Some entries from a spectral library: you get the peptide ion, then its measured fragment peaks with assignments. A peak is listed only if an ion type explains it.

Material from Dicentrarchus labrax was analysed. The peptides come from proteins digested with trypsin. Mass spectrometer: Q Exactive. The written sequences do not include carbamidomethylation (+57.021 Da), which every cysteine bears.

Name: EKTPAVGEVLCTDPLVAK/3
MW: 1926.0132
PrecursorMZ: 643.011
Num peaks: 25
133.043 14 immonium C(cam)
147.113 11 y1
169.097 14 int. PA
183.149 11 int. PL-28
187.071 18 int. GE
201.123 13 y2-17
211.144 20 int. PL
218.150 21 y2
240.134 15 b2-18
258.145 13 b2
286.139 16 int. VGE
310.212 14 int. PLV
317.218 17 y3
377.111 9 int. CTD
454.229 11 int. PAVGE
509.272 9 b5-18
527.355 100 y5
608.340 17 b6-18
743.430 36 y7
794.401 26 b8-18
812.414 34 b8
893.471 16 b9-18
903.460 69 y8
911.482 18 b9
1016.545 33 y9
Posterior probability: 99%

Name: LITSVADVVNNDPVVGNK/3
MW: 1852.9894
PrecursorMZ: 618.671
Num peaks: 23
129.102 25 y1-18
147.113 11 y1
169.134 16 int. PV-28
187.108 12 int. SV
197.129 15 int. PV
199.180 83 a2
227.175 32 b2
229.093 9 int. NN
261.156 9 y2
286.140 17 int. VAD
318.177 45 y3
344.120 9 int. NND
397.244 10 b4-18
417.245 45 y4
496.313 11 b5-18
613.366 100 y6
700.386 18 b7
728.392 15 y7
781.447 9 b8-18
842.436 15 y8
939.459 23 y9-17
956.479 36 y9
1055.546 13 y10
Posterior probability: 99%

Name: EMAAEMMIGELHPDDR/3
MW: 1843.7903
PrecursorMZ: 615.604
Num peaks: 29
143.081 21 int. AA
175.119 35 y1
201.087 29 int. AE
215.139 23 int. EL-28
233.095 59 a2
235.093 14 int. MM-28
243.080 19 b2-18
243.134 15 int. EL
261.090 41 b2
263.088 16 int. MM
272.124 24 int. AAE
290.146 75 y2
300.155 11 int. IGE
314.117 65 b3-18
332.127 26 b3
385.154 19 b4-18
403.164 12 b4
437.214 10 int. GELH
469.720 21 y8(2+)
502.225 97 y4
526.262 17 y9(2+)
591.782 12 y10(2+)
639.284 49 y5
657.301 11 y11(2+)
752.367 34 y6
881.410 12 y7
938.432 100 y8
1051.516 46 y9
1182.558 20 y10
Posterior probability: 99%